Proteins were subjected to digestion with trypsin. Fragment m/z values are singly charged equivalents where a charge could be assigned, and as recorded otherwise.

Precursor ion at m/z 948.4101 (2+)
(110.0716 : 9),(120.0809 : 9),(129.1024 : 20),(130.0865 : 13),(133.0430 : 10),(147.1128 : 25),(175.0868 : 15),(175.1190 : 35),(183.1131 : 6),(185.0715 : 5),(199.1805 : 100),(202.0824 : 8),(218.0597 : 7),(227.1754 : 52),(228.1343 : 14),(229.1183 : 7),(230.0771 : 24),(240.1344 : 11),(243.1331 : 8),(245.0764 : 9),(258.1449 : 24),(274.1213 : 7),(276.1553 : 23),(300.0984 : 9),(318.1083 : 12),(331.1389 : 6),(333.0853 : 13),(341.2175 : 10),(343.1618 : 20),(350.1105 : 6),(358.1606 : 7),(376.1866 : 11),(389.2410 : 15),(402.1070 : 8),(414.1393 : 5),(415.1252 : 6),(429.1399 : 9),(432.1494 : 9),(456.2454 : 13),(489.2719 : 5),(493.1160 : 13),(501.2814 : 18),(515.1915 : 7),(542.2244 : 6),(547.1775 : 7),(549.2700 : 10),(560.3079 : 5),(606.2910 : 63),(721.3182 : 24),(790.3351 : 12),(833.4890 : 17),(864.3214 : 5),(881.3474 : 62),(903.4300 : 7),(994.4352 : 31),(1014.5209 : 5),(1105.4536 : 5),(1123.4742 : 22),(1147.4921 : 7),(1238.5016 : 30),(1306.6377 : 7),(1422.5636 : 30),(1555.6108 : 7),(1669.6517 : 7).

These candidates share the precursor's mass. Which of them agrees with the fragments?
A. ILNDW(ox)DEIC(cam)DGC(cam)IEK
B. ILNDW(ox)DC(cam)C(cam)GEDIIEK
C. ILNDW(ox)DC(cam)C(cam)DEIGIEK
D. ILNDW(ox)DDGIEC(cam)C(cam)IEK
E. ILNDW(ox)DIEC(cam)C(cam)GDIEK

Best fit: A
Matched b and y ions: 15 for A, 10 for B, 10 for C, 11 for D and 12 for E.

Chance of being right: 90%
Peak assignments: 147.1128 (y1), 276.1553 (y2), 389.2410 (y3), 549.2700 (y4), 606.2910 (y5), 721.3182 (y6), 881.3474 (y7), 994.4352 (y8), 1123.4742 (y9), 1238.5016 (y10), 1555.6108 (y12), 1669.6517 (y13), 227.1754 (b2), 341.2175 (b3), 456.2454 (b4), 129.1024 (y1-H2O), 130.0865 (y1-NH3), 258.1449 (y2-H2O), 864.3214 (y7-NH3), 1422.5636 (y11-H2O), 199.1805 (a2), 202.0824 (int ND-CO), 218.0597 (int GC(cam)), 228.1343 (int LN), 230.0771 (int ND), 243.1331 (int EI), 245.0764 (int DE), 274.1213 (int IC(cam)), 318.1083 (int DW(ox)), 333.0853 (int C(cam)DG), 343.1618 (int LND), 358.1606 (int DEI), 432.1494 (int NDW(ox)), 493.1160 (int C(cam)DGC(cam)), 547.1775 (int NDW(ox)D), 133.0430 (imm C(cam))